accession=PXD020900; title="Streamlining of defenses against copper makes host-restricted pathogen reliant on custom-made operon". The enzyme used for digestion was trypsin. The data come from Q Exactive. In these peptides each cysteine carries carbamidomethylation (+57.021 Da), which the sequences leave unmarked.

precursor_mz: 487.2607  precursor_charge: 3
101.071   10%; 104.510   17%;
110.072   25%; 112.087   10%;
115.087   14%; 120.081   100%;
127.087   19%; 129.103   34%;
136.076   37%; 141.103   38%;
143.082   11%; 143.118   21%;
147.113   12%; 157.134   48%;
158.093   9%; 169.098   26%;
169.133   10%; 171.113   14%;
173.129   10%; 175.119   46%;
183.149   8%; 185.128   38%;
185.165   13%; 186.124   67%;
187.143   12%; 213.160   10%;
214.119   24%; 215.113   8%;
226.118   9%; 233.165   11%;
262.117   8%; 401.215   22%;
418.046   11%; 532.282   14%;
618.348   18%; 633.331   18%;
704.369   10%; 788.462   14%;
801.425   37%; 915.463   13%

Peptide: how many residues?
The peptide is 14 residues long.

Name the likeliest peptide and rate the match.
NVALFNPATGKGDR - very high, 99%

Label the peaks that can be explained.
112.087 imm(R-NH3) | 120.081 imm(F) | 141.103 int(PA-CO) | 143.118 int(VA-CO) | 157.134 int(AL-CO) | 158.093 y1-NH3 | 169.098 int(PA) | 171.113 int(VA) | 175.119 y1 | 185.128 int(AL) | 186.124 a2 | 214.119 b2 | 262.117 int(FN) | 401.215 y8²⁺ | 532.282 y5 | 633.331 y6 | 704.369 y7 | 801.425 y8 | 915.463 y9

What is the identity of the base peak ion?
The m/z 120.081 peak is imm(F), meaning the immonium ion of phenylalanine.

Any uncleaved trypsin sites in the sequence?
1, located after K11.

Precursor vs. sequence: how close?
Theory gives m/z 487.2599; the error is then +1.6 ppm.

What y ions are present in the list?
y1, y5, y6, y7, y8 and y9.